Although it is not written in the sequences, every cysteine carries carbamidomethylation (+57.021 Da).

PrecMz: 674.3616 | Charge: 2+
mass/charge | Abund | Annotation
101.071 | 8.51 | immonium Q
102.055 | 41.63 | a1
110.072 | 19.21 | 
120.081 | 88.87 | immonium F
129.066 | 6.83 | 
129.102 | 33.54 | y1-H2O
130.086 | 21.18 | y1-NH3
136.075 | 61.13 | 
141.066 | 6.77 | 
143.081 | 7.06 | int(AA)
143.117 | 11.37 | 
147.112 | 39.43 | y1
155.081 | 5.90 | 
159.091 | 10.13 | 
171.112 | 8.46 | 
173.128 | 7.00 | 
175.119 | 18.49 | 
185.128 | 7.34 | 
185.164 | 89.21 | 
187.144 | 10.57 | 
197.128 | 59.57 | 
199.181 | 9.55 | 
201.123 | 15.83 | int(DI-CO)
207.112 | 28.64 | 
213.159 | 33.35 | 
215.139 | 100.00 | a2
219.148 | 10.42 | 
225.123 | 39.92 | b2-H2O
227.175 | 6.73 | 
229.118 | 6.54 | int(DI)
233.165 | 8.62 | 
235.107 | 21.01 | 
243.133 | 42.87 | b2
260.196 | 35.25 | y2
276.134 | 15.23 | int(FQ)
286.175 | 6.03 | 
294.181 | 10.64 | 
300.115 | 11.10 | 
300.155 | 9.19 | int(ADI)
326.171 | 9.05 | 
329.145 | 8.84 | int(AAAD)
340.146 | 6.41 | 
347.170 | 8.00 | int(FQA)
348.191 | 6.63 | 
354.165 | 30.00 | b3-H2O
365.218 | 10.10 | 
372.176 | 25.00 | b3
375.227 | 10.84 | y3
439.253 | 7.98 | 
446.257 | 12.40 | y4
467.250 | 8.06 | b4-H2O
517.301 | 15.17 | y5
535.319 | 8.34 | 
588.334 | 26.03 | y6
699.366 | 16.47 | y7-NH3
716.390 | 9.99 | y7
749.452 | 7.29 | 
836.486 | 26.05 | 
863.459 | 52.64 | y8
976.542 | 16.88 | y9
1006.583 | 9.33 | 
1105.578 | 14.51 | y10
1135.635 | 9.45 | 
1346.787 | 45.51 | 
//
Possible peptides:
  ELEIFQAAADIK 99%
Theoretical neutral mass: 1346.7082 Da
Error: +0.3 ppm
Matched intensity: 55%
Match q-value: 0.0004
Observed mass: 1346.709 Da

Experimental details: Cleavage enzyme: trypsin. Which instrument? Q Exactive. These are deconvoluted peaks, so an ion of higher charge, the precursor included, can appear at its 1+ m/z.